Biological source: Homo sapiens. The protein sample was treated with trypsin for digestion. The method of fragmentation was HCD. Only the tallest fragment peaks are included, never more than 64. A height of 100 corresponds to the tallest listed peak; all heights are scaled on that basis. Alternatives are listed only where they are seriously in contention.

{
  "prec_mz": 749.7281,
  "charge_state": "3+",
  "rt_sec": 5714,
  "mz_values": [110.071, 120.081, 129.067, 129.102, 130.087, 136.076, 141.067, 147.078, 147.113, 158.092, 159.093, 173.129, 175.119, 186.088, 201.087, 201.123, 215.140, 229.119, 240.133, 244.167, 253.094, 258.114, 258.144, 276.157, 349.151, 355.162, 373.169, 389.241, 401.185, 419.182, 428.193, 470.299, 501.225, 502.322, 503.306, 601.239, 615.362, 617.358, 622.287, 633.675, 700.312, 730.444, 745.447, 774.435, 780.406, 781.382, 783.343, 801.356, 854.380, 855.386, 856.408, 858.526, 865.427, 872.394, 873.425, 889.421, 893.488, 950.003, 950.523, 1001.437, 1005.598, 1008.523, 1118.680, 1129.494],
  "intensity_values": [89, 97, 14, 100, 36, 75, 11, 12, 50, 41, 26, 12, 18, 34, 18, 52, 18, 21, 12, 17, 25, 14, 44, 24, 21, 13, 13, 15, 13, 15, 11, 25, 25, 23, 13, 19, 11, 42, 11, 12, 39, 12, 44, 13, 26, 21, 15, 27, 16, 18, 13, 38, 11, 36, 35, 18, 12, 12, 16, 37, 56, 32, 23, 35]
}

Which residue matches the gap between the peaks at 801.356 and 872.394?
The difference is 71.038, which corresponds to alanine (A), residue mass 71.037.

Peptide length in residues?
19 amino acid residues.

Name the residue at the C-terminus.
It is lysine (K).

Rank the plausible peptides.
{"NAYHN[+0.9840]VTAEQLFLKDIIEK": "highly likely", "N[+0.9840]AYHNVTAEQLFLKDIIEK": "less likely"}

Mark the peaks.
{"147.113": "y1 +K", "276.157": "y2 +E", "389.241": "y3 +I", "502.322": "y4 +I", "617.358": "y5 +D", "745.447": "y6 +K", "858.526": "y7 +L", "1005.598": "y8 +F", "503.306": "y8^2", "1118.680": "y9 +L", "774.435": "y13^2", "950.003": "y16^2 +HN[+0.9840]V", "186.088": "b2 +NA", "349.151": "b3 +Y", "601.239": "b5 +HN[+0.9840]", "700.312": "b6 +V", "801.356": "b7 +T", "401.185": "b7^2", "872.394": "b8 +A", "1001.437": "b9 +E", "501.225": "b9^2", "1129.494": "b10 +Q", "873.425": "b15^2", "129.102": "y1-18", "130.087": "y1-17", "258.144": "y2-18", "615.362": "y10-17^2", "783.343": "b7-18", "854.380": "b8-18", "428.193": "b8-17^2", "158.092": "a2", "173.129": "int. VT-28", "201.087": "int. AE", "201.123": "int. VT", "229.119": "int. DI", "253.094": "int. HN[+0.9840]", "470.299": "int. LKDI", "110.071": "Imm-H", "120.081": "Imm-F", "136.076": "Imm-Y"}

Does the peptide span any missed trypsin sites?
Missed cleavages: 1; C-terminal to K14.